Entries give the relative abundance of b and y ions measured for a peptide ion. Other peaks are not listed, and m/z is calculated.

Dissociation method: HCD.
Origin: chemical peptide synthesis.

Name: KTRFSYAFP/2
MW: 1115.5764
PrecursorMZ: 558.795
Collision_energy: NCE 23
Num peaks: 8
116.071 401 y1
263.139 116 y2
427.730 45 b7++
501.264 999 b8++
783.415 19 b6
854.452 149 b7
988.489 14 y8
1001.520 387 b8

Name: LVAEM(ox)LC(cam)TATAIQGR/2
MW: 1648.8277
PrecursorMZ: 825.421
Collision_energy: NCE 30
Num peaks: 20
175.119 84 y1
213.160 301 b2
232.140 189 y2
284.197 120 b3
360.199 405 y3
413.239 123 b4
473.283 239 y4
544.320 227 y5
560.275 139 b5
619.305 62 y11++
645.368 388 y6
673.359 79 b6
716.405 353 y7
719.345 34 y13++
817.453 592 y8
977.483 999 y9
1090.567 636 y10
1237.603 248 y11
1366.645 97 y12
1437.682 155 y13

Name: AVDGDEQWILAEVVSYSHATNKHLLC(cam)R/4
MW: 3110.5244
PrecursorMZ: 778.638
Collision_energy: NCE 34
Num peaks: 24
171.113 999 b2
175.119 796 y1
276.162 411 y6+++
286.140 219 b3
314.176 278 y7+++
448.234 286 y3
556.803 158 y9++
561.318 353 y4
625.333 187 y10++
668.849 269 y11++
698.377 492 y5
715.289 135 b7
750.380 263 y12++
793.896 555 y13++
843.431 534 y14++
892.965 298 y15++
901.369 147 b8
940.515 181 y7
957.486 444 y16++
993.005 402 y17++
1041.562 471 y8
1049.547 569 y18++
1106.089 167 y19++
1112.599 238 y9

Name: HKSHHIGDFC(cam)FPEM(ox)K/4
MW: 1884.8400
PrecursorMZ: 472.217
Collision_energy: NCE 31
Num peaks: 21
147.113 166 y1
260.625 202 y4++
266.161 67 b2
294.148 240 y2
304.819 34 b8+++
314.159 49 b5++
334.160 27 y5++
353.842 26 b9+++
370.701 132 b6++
399.212 49 b7++
456.725 581 b8++
490.252 32 b4
520.244 999 y4
530.260 609 b9++
610.275 467 b10++
627.311 62 b5
667.312 131 y5
683.809 26 b11++
740.395 33 b6
797.417 169 b7
912.443 25 b8

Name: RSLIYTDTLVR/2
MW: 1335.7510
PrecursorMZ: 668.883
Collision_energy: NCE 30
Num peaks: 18
175.119 413 y1
244.140 21 b2
357.224 16 b3
470.309 42 b4
475.751 23 b8++
488.319 999 y4
603.346 26 y5
633.372 17 b5
704.394 25 y6
734.420 25 b6
849.446 993 b7
867.457 101 y7
950.494 143 b8
980.541 55 y8
1063.578 175 b9
1093.625 56 y9
1162.647 222 b10
1180.657 158 y10

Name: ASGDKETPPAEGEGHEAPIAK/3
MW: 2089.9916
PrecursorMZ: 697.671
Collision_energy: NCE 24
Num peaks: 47
147.113 267 y1
159.076 60 b2
218.150 251 y2
331.125 123 b4
331.234 21 y3
383.216 170 y7++
393.685 33 b8++
411.727 222 y8++
428.287 183 y4
442.211 63 b9++
459.220 105 b5
476.248 53 y9++
477.730 50 b10++
499.324 151 y5
504.759 302 y10++
542.251 84 b11++
569.280 107 y11++
570.762 74 b12++
588.262 158 b6
628.366 146 y6
635.283 44 b13++
653.325 77 y13++
663.794 32 b14++
689.310 485 b7
701.852 999 y14++
732.323 169 b15++
752.376 361 y15++
765.425 87 y7
786.363 31 b8
796.845 194 b16++
816.897 255 y16++
822.447 161 y8
832.363 326 b17++
880.944 75 y17++
937.432 388 b19++
951.489 31 y9
954.453 92 b10
966.969 53 y19++
972.950 324 b20++
1008.511 103 y10
1083.495 102 b11
1137.553 36 y11
1140.517 27 b12
1208.591 27 y12
1269.559 57 b13
1305.643 22 y13
1326.581 45 b14

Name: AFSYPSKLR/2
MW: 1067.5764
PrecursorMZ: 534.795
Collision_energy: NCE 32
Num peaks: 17
175.119 44 y1
219.113 259 b2
252.169 3 y4++
288.203 14 y2
300.695 197 y5++
306.145 208 b3
382.227 101 y6++
416.298 12 y3
425.743 88 y7++
469.208 3 b4
499.277 94 y8++
503.330 63 y4
600.383 999 y5
763.446 173 y6
850.478 631 y7
894.472 6 b8
997.547 15 y8

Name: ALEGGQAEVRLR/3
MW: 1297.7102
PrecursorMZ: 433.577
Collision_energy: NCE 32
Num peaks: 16
175.119 67 y1
185.128 125 b2
222.656 2 y3++
272.190 50 y4++
288.203 18 y2
336.711 19 y5++
372.230 37 y6++
436.259 13 y7++
444.304 4 y3
464.770 57 y8++
493.281 570 y9++
543.373 30 y4
557.802 999 y10++
614.344 58 y11++
672.415 10 y5
743.452 16 y6

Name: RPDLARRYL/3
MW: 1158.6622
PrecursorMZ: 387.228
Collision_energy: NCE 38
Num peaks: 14
132.102 91 y1
254.161 205 b2
339.706 999 y5++
355.209 126 b6++
369.188 953 b3
396.248 273 y6++
433.259 31 b7++
451.266 96 y3
453.761 41 y7++
482.272 157 b4
502.288 235 y8++
553.309 108 b5
678.405 32 y5
709.410 38 b6

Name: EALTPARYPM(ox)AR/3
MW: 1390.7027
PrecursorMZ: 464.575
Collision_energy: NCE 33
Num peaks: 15
175.119 66 y1
201.087 95 b2
245.626 6 y4++
246.156 20 y2
314.171 10 b3
393.191 9 y3
405.208 27 y6++
440.727 110 y7++
489.253 999 y8++
490.244 139 y4
500.267 6 b9++
539.777 232 y9++
596.319 165 y10++
631.837 36 y11++
653.308 23 y5

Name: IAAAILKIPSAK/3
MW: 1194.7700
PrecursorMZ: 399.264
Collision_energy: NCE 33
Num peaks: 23
147.113 160 y1
185.128 205 b2
201.621 15 y4++
218.150 127 y2
256.166 205 b3
305.182 93 y3
322.211 29 y6++
327.203 212 b4
378.753 73 y7++
402.235 999 y4
435.295 94 y8++
440.287 76 b5
470.813 156 y9++
506.332 126 y10++
515.319 281 y5
541.850 109 y11++
553.371 7 b6
643.414 307 y6
681.466 66 b7
756.498 379 y7
869.582 83 y8
940.619 51 y9
1011.656 6 y10

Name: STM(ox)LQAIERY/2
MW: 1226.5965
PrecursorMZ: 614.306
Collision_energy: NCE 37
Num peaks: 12
182.081 242 y1
189.087 140 b2
336.122 214 b3
338.182 282 y2
449.206 80 b4
467.225 260 y3
580.309 368 y4
651.346 892 y5
761.386 75 b7
779.405 999 y6
892.489 924 y7
1039.524 90 y8